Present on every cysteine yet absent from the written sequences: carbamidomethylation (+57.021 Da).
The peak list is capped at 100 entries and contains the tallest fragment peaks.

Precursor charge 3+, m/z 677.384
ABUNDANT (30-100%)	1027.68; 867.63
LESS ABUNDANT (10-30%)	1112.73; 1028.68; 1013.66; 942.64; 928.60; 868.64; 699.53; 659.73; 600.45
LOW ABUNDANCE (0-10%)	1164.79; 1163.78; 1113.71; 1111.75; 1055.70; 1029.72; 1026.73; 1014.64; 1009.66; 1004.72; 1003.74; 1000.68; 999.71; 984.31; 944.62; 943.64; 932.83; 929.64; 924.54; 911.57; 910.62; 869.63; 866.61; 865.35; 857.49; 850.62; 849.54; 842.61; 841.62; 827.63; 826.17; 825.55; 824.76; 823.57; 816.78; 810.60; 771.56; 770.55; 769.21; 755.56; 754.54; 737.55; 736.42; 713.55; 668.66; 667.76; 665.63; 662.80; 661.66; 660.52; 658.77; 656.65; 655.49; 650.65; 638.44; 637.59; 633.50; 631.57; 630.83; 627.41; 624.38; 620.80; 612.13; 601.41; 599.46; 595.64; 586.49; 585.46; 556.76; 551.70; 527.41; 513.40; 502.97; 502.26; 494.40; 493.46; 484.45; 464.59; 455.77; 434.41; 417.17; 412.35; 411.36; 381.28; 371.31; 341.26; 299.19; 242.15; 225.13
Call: R[+10.0083]VDIPSYSVK[+8.0142]PGQTISVR[+10.0083]
Reliability: 0.99
Mods: a heavy SILAC label on R1, a heavy SILAC label on K10 and a heavy SILAC label on R18
Molecular formula: C70[13C]18H148N16[15N]10O27
Calculated monoisotopic mass: 2029.1315 Da
Share of listed intensity explained: 48%
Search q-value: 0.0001
Organism: Staphylococcus aureus
Observed mass: 2029.130 Da
Stretches of unproven order: V2-D3, P5-Y7, T14-R18
Marked peaks: 381.28 is b3, 494.40 is b4, 585.46 is y5, 586.49 is y5 13C, 659.73 is b12²⁺, 769.21 is y14²⁺, 770.55 is y7, 771.56 is y7 13C, 825.55 is y15²⁺, 841.62 is b7, 842.61 is b7 13C, 867.63 is y8, 868.64 is y8 13C, 910.62 is b8-H2O, 928.60 is b8, 929.64 is b8 13C, 932.83 is y17²⁺, 1003.74 is y9, 1004.72 is y9 13C, 1009.66 is b9-H2O, 1027.68 is b9, 1028.68 is b9 13C, 1163.78 is b10, 1164.79 is b10 13C

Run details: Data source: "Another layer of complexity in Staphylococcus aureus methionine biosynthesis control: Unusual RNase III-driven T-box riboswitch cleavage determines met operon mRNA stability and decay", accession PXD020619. Material from Staphylococcus aureus subsp. aureus str. Newman was analysed. Cleavage enzyme: trypsin. Spectra were acquired by CID fragmentation. MS2 resolution: low (0.5 m/z tolerance).